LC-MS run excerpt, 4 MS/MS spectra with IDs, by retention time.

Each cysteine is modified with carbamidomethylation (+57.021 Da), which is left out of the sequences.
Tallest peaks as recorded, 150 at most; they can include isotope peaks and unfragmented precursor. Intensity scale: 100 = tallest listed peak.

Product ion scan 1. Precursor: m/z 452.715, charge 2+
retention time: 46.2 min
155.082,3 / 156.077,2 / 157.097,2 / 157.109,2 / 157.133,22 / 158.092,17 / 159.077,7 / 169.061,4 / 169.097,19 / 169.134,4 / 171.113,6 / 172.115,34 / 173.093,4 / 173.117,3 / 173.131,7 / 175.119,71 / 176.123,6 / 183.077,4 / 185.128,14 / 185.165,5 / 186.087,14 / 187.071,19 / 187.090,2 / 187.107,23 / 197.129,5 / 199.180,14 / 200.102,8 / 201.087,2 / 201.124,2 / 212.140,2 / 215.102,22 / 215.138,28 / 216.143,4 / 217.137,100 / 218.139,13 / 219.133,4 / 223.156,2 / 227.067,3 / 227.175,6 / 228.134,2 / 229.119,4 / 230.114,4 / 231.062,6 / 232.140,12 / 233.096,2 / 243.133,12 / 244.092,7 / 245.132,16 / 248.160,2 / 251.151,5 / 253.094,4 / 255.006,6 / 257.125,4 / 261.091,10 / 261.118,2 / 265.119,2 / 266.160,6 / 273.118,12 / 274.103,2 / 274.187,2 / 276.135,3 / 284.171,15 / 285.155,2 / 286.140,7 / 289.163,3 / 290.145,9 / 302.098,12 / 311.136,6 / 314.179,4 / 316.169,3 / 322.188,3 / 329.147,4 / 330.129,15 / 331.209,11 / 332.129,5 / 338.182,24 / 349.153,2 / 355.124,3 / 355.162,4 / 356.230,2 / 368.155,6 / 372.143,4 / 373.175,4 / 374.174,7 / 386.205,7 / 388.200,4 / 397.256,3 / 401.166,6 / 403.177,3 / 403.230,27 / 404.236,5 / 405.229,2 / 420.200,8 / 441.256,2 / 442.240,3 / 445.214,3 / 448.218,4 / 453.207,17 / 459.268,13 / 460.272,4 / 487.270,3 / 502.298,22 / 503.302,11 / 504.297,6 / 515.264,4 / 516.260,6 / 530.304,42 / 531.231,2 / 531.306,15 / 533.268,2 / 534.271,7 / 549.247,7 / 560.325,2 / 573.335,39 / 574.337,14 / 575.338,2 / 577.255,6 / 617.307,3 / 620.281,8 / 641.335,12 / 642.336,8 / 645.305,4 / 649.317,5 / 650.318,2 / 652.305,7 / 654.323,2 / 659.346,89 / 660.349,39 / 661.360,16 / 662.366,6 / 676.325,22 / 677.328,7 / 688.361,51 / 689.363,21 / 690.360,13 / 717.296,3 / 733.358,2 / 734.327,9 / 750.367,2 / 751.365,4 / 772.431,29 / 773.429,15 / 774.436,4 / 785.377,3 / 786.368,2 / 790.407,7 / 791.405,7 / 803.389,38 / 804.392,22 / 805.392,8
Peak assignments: 175.12 -> y1 +R; 232.14 -> y2 +G; 289.16 -> y3 +G; 420.20 -> y4 +M; 549.25 -> y5 +E; 620.28 -> y6 +A; 734.33 -> y7 +N; 171.11 -> b2 +GL; 285.16 -> b3 +N; 157.11 -> y1-H2O; 158.09 -> y1-NH3; 403.18 -> y4-NH3; 531.23 -> y5-H2O; 717.30 -> y7-NH3; 338.18 -> b4-H2O; 176.12 -> y1 iso1
Shortlist:
#1 GLNAEMGGR: probable
Calculated mass: 903.4233 Da
Matched intensity: 12%
Source protein: Translocation and assembly module TamB C-terminal domain-containing protein (SPO0867, Q5LV35)
Apparently also in the isolation window: VDDAVIDR/2 at m/z 451.73, with 215.10 -> b2; 290.15 -> y2; 330.13 -> b3; 401.17 -> b4; 403.23 -> y3; 502.30 -> y4; 573.34 -> y5; 688.36 -> y6; 803.39 -> y7

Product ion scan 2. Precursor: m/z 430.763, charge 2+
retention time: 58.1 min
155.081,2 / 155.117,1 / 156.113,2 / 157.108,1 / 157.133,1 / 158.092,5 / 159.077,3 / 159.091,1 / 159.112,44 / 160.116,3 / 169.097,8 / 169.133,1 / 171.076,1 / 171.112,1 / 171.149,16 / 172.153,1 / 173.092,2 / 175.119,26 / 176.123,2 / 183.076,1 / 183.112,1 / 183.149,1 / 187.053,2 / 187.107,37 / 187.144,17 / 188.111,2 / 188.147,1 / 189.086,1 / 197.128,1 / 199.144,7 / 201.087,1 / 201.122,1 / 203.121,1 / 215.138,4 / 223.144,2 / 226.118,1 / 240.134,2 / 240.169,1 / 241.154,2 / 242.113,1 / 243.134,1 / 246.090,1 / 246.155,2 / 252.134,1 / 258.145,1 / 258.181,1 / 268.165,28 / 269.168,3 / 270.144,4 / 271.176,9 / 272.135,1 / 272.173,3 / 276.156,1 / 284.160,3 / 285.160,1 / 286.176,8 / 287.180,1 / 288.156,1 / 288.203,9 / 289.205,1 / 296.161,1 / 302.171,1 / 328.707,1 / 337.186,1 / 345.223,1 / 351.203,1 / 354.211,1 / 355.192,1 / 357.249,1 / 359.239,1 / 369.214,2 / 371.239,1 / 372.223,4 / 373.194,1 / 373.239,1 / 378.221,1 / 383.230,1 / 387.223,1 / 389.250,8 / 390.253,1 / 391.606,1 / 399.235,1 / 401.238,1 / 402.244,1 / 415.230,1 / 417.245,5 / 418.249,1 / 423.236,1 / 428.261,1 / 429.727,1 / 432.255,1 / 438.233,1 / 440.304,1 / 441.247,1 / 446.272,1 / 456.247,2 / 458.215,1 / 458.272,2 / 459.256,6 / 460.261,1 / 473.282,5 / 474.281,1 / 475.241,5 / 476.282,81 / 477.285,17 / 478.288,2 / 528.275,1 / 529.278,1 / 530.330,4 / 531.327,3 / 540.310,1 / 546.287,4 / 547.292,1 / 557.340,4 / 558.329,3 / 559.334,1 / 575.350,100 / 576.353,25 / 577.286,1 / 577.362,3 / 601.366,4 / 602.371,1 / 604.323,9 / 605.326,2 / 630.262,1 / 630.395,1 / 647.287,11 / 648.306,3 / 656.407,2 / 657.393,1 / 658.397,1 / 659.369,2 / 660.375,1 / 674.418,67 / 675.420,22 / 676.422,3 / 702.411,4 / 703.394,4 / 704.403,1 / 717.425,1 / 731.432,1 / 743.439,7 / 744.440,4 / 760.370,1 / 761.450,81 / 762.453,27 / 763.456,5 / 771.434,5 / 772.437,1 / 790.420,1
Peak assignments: 175.12 -> y1 +R; 288.20 -> y2 +I; 389.25 -> y3 +T; 476.28 -> y4 +S; 575.35 -> y5 +V; 674.42 -> y6 +V; 761.45 -> y7 +S; 187.11 -> b2 +VS; 286.18 -> b3 +V; 157.11 -> y1-H2O; 158.09 -> y1-NH3; 271.18 -> y2-NH3; 371.24 -> y3-H2O; 372.22 -> y3-NH3; 458.27 -> y4-H2O; 459.26 -> y4-NH3; 557.34 -> y5-H2O; 558.33 -> y5-NH3; 656.41 -> y6-H2O; 657.39 -> y6-NH3; 328.71 -> y6-H2O 2+; 743.44 -> y7-H2O; 169.10 -> b2-H2O; 268.17 -> b3-H2O; 159.11 -> a2; 258.18 -> a3; 171.08 -> int ST-H2O; 171.15 -> int VV-CO; 187.14 -> int TI-CO; 189.09 -> int ST; 197.13 -> int TI-H2O; 199.14 -> int VV; 215.14 -> int TI; 270.14 -> int VST-H2O; 284.16 -> int STI-H2O; 288.16 -> int VST; 302.17 -> int STI; 387.22 -> int VVST; 401.24 -> int VSTI; 160.12 -> a2 iso1; 172.15 -> int VV-CO iso1; 176.12 -> y1 iso1; 188.11 -> b2 iso1; 188.15 -> int TI-CO iso1; 269.17 -> b3-H2O iso1; 287.18 -> b3 iso1; 289.21 -> y2 iso1; 390.25 -> y3 iso1; 460.26 -> y4-NH3 iso1; 477.29 -> y4 iso1; 478.29 -> y4 iso2; 559.33 -> y5-NH3 iso1; 576.35 -> y5 iso1; 577.36 -> y5 iso2; 658.40 -> y6-NH3 iso1; 675.42 -> y6 iso1; 676.42 -> y6 iso2; 744.44 -> y7-H2O iso1; 762.45 -> y7 iso1; 763.46 -> y7 iso2
Shortlist:
#1 VSVVSTIR: confident
Calculated mass: 859.5127 Da
Matched intensity: 83%
Source protein: NYN domain-containing protein (SPO3206, Q5LNJ8)

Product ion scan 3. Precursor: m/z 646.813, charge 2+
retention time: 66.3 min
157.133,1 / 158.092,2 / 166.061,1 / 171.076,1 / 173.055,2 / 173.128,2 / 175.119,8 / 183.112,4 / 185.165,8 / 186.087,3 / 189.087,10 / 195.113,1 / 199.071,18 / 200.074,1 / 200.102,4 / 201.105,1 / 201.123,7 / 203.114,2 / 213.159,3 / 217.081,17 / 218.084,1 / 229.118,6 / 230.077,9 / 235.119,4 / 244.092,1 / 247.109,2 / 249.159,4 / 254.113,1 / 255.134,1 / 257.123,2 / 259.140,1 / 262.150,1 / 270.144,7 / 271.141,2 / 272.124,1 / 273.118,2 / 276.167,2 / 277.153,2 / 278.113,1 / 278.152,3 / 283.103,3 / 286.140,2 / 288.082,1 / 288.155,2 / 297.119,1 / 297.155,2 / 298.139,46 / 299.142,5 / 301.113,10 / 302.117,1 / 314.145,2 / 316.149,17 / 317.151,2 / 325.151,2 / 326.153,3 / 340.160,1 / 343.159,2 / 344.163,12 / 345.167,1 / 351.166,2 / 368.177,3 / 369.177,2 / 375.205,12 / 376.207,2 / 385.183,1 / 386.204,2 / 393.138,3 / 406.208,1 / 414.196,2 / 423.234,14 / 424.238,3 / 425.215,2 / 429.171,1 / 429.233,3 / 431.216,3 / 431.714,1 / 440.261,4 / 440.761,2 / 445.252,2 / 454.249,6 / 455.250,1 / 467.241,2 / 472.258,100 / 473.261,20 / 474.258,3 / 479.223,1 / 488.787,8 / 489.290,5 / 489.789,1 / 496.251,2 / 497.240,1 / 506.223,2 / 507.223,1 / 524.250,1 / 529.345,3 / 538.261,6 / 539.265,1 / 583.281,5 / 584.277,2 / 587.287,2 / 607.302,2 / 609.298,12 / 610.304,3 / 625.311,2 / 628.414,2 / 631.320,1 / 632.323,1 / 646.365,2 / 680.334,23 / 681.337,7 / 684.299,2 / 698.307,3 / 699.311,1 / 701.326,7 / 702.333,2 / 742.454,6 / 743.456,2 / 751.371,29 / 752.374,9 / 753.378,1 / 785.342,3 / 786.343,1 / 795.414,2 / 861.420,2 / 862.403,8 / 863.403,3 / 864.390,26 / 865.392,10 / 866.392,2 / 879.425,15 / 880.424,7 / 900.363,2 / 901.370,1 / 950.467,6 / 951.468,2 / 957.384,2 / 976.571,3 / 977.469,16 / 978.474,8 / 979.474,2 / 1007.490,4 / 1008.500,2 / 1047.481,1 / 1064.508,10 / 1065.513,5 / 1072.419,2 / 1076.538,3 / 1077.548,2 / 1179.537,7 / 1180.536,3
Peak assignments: 175.12 -> y1 +R; 276.17 -> y2 +T; 423.23 -> y3 +F; 538.26 -> y4 +D; 609.30 -> y5 +A; 680.33 -> y6 +A; 751.37 -> y7 +A; 879.43 -> y8 +Q; 950.47 -> y9 +A; 1007.49 -> y10 +G; 1064.51 -> y11 +G; 1179.54 -> y12 +D; 229.12 -> b2 +LD; 286.14 -> b3 +G; 343.16 -> b4 +G; 414.20 -> b5 +A; 158.09 -> y1-NH3; 259.14 -> y2-NH3; 406.21 -> y3-NH3; 861.42 -> y8-H2O; 862.40 -> y8-NH3; 431.22 -> y8-H2O 2+; 1047.48 -> y11-NH3; 325.15 -> b4-H2O; 524.25 -> b6-H2O; 201.12 -> a2; 386.20 -> a5; 186.09 -> int GGA; 230.08 -> int DGG; 257.12 -> int GAQ; 271.14 -> int AQA; 301.11 -> int DGGA; 314.15 -> int GGAQ; 302.12 -> int DGGA iso1; 424.24 -> y3 iso1; 431.71 -> y8-H2O 2+ iso1; 539.27 -> y4 iso1; 610.30 -> y5 iso1; 681.34 -> y6 iso1; 752.37 -> y7 iso1; 753.38 -> y7 iso2; 863.40 -> y8-NH3 iso1; 880.42 -> y8 iso1; 951.47 -> y9 iso1; 1008.50 -> y10 iso1; 1065.51 -> y11 iso1; 1180.54 -> y12 iso1
Shortlist:
#1 LDGGAQAAADFTR: confident
Calculated mass: 1291.6157 Da
Matched intensity: 32%
Source protein: Aminopeptidase N (pepN, Q5LPK7)
Apparently also in the isolation window: MVHVSAIGADGDSDSAYSR/3 at m/z 646.63, with 262.15 -> y2; 368.18 -> b3; 425.22 -> y3; 467.24 -> b4; 496.25 -> y4; 583.28 -> y5; 625.31 -> b6; 698.31 -> y6; 785.34 -> y7; 795.41 -> b8; 900.36 -> y8; 957.38 -> y9; 1072.42 -> y10

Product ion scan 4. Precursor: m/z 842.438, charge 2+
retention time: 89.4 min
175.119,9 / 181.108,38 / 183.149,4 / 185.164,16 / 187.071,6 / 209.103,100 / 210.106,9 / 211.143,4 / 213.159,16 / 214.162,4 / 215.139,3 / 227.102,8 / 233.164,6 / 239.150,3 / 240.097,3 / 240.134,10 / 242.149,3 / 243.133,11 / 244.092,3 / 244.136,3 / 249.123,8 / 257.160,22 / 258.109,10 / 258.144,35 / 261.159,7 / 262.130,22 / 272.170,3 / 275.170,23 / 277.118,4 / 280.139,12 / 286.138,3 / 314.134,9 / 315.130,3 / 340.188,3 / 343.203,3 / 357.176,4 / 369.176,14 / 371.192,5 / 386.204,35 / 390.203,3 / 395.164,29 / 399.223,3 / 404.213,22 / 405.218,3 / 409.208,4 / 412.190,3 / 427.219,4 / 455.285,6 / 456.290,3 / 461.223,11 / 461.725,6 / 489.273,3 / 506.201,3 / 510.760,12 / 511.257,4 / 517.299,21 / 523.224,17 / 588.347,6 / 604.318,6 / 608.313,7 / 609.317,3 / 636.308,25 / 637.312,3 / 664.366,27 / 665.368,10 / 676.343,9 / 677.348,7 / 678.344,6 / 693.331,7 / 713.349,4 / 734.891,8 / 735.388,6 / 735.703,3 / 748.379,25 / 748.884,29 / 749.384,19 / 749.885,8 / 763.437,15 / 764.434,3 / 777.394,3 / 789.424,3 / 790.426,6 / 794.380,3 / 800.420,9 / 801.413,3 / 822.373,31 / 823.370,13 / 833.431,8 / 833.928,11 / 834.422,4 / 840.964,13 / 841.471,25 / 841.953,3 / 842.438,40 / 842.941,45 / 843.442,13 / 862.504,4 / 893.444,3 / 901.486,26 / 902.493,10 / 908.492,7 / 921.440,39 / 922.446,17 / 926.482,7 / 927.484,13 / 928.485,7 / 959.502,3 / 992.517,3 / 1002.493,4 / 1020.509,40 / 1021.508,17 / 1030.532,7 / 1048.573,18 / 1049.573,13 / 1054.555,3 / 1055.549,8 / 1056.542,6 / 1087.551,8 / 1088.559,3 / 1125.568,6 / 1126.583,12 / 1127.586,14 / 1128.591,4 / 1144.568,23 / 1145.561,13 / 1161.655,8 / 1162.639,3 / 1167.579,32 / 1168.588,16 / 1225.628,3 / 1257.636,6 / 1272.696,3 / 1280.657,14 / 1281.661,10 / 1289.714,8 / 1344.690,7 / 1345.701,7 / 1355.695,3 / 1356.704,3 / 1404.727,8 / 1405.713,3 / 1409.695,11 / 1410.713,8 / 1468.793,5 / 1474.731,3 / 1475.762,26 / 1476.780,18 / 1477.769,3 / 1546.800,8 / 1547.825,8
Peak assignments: 275.17 -> y2 +QK; 404.21 -> y3 +E; 517.30 -> y4 +I; 664.37 -> y5 +F; 763.44 -> y6 +V; 862.50 -> y7 +V; 1048.57 -> y9 +GE; 1161.66 -> y10 +L; 1289.71 -> y11 +Q; 1404.73 -> y12 +D; 1475.76 -> y13 +A; 1546.80 -> y14 +A; 209.10 -> b2 +HA; 280.14 -> b3 +A; 395.16 -> b4 +D; 523.22 -> b5 +Q; 636.31 -> b6 +L; 693.33 -> b7 +G; 822.37 -> b8 +E; 921.44 -> b9 +V; 461.22 -> b9 2+; 1020.51 -> b10 +V; 510.76 -> b10 2+; 1167.58 -> b11 +F; 1280.66 -> b12 +I; 1409.70 -> b13 +E; 257.16 -> y2-H2O; 258.14 -> y2-NH3; 386.20 -> y3-H2O; 1272.70 -> y11-NH3; 262.13 -> b3-H2O; 506.20 -> b5-NH3; 1002.49 -> b10-H2O; 181.11 -> a2; 608.31 -> a6; 794.38 -> a8; 893.44 -> a9; 992.52 -> a10; 833.43 -> prec-H2O 2+; 833.93 -> prec-NH3 2+; 842.44 -> prec 2+; 187.07 -> int AD; 215.14 -> int IE-CO; 233.16 -> int FI-CO; 240.10 -> int EQ-H2O; 242.15 -> int QL; 243.13 -> int IE; 244.09 -> int DQ; 258.11 -> int EQ; 261.16 -> int FI; 286.14 -> int GEV; 315.13 -> int ADQ; 357.18 -> int DQL; 371.19 -> int IEQ; 390.20 -> int FIE; 399.22 -> int LGEV; 489.27 -> int VFIE; 210.11 -> b2 iso1; 244.14 -> int IE iso1; 405.22 -> y3 iso1; 461.73 -> b9 2+ iso1; 511.26 -> b10 2+ iso1; 609.32 -> a6 iso1; 637.31 -> b6 iso1; 665.37 -> y5 iso1; 764.43 -> y6 iso1; 823.37 -> b8 iso1; 842.94 -> prec 2+ iso1; 843.44 -> prec 2+ iso2; 922.45 -> b9 iso1; 1021.51 -> b10 iso1; 1049.57 -> y9 iso1; 1168.59 -> b11 iso1; 1281.66 -> b12 iso1
Shortlist:
#1 HAADQLGEVVFIEQK: confident
Calculated mass: 1682.8628 Da
Matched intensity: 64%
Source protein: Glycine cleavage system H protein (gcvH-2, Q5LLG9)

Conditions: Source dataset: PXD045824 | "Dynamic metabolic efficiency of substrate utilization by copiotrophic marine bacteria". Species in the dataset: Alteromonas macleodii and Ruegeria pomeroyi DSS-3. The sample: strain: DSS-3; material: cells; medium: acetate. The protease used was trypsin. Mass spectrometer: Orbitrap Fusion.